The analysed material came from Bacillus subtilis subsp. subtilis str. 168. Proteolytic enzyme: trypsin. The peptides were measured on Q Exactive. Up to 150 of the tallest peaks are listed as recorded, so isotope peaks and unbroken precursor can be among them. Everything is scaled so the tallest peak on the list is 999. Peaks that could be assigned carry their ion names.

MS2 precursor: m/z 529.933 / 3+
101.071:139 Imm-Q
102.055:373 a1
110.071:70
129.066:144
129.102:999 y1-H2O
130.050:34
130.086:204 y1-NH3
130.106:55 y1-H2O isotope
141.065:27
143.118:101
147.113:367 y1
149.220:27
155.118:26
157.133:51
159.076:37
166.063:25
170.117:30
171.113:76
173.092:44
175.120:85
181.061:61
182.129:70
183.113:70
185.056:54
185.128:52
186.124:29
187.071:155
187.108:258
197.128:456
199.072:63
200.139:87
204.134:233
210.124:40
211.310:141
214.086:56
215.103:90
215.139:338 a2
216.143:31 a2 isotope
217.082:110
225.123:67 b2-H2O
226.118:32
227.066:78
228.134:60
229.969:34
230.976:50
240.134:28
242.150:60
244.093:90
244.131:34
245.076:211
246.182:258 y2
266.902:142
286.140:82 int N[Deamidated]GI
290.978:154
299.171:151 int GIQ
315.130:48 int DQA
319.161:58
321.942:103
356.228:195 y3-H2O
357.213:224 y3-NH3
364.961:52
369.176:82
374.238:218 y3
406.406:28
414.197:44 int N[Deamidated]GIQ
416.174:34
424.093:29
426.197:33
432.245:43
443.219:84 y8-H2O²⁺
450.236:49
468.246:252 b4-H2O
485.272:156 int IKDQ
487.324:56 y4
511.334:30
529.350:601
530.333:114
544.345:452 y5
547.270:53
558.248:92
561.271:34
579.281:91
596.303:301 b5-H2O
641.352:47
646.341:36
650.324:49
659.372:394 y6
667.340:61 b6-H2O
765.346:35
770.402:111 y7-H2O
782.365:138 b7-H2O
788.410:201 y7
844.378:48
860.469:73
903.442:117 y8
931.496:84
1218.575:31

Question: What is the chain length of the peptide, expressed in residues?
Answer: 14 amino acid residues.

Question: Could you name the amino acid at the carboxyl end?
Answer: Residue: lysine (K).

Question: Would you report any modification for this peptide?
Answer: Yes. Mods: deamidation on N9.

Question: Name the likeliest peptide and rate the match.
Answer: EIKDQADEN[Deamidated]GIQVK 0.99